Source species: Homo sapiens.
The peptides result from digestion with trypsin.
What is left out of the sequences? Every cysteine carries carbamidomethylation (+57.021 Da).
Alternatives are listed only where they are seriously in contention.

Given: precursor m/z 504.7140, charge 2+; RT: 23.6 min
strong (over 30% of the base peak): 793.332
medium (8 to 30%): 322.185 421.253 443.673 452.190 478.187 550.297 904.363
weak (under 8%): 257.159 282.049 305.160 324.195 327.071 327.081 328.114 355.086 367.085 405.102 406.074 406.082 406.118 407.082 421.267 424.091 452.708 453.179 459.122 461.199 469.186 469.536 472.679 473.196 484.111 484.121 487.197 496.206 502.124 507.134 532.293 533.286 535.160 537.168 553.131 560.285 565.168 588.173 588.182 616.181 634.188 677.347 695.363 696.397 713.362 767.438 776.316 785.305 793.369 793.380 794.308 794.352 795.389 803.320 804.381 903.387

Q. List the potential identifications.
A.
  SQY[Phospho]EVFR (confidence 99%)

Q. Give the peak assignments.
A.
ion	m/z
y2	322.185
y3	421.253
y4	550.297
y5	793.332
y6^2	461.199
b3	459.122
b4	588.173
y2-17	305.160
y4-18	532.293
y5-17	776.316
y6-18	903.387
y6-17	904.363
y6-18^2	452.190
precursor-17^2	496.206

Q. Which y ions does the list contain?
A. y2, y3, y4, y5 and y6.

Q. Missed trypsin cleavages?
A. There are none.